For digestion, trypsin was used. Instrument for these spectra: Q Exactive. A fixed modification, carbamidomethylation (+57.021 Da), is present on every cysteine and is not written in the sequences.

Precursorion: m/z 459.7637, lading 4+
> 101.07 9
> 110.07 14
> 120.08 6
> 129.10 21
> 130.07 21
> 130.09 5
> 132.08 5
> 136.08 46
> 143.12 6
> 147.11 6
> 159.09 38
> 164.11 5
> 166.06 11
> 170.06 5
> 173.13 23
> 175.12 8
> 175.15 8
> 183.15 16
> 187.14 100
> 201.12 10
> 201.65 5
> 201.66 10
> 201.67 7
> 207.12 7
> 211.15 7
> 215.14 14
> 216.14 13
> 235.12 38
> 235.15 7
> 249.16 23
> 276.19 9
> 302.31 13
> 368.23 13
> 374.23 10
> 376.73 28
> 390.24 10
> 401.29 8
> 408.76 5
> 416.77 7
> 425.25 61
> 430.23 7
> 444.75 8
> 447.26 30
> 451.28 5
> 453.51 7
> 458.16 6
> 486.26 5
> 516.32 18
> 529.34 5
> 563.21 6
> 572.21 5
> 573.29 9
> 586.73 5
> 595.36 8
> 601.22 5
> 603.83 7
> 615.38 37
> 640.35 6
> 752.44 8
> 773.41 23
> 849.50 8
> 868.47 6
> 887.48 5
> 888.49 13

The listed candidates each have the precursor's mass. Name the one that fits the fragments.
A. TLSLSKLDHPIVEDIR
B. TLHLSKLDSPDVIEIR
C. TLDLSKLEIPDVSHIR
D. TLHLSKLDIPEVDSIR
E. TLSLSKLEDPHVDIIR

TLSLSKLEDPHVDIIR, labeled E.

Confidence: almost certain
Fragment ions:
ion	m/z
a_2	187.14
y_7 2+	425.25
y_5	615.38
y_6 2+	376.73
y_4	516.32
immonium H	110.07
b_2	215.14
y_3	401.29
y_7	849.50
y_1	175.12
y_6	752.44
y_10 2+	603.83
int(KLED)	486.26